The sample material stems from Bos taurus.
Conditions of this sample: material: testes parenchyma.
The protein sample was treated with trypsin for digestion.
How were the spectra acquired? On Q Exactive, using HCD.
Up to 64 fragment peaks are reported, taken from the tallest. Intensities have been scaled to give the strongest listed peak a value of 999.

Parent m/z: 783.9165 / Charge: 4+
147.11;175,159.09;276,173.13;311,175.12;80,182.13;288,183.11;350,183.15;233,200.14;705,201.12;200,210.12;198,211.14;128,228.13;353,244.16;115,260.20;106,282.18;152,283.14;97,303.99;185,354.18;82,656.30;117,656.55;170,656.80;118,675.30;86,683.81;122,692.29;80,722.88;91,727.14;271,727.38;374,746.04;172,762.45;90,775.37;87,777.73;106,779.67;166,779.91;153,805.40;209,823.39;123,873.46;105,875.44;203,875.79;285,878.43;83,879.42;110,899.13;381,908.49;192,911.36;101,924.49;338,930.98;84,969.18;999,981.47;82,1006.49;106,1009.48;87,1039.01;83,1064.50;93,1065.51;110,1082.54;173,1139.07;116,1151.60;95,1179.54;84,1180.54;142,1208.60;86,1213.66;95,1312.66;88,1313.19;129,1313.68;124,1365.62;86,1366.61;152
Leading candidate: QVPIAPLHLSSEDGSDRLSTPELTSLLEK (confidence 90%)
PTMs: none
Elemental formula: C136H226N36O48
Theoretical neutral mass: 3131.6350 Da
Share of listed intensity explained: 45%
Bonds covered: 11 of 28
Neutral mass: 3131.637 Da
Order taken from the database: Q1-V2, P3-I4, P6-L7, S11-E12, S15-E28
Peak annotations: 147.11 y1 +K, 873.46 y16++, 930.98 y17++ +D, 1039.01 y19++ +SE, 1082.54 y20++ +S, 1139.07 y21++ +L, 805.40 y22+++ +H, 1312.66 y24++ +PL, 875.44 y24+++, 899.13 y25+++ +A, 969.18 y27+++ +PI, 727.14 y27++++, 228.13 b2 +QV, 722.88 b14++, 210.12 b2-H2O, 200.14 a2, 779.67 precursor-NH3++++, 282.18 internal PIA, 727.38 y27++++ iso1, 779.91 precursor-NH3++++ iso1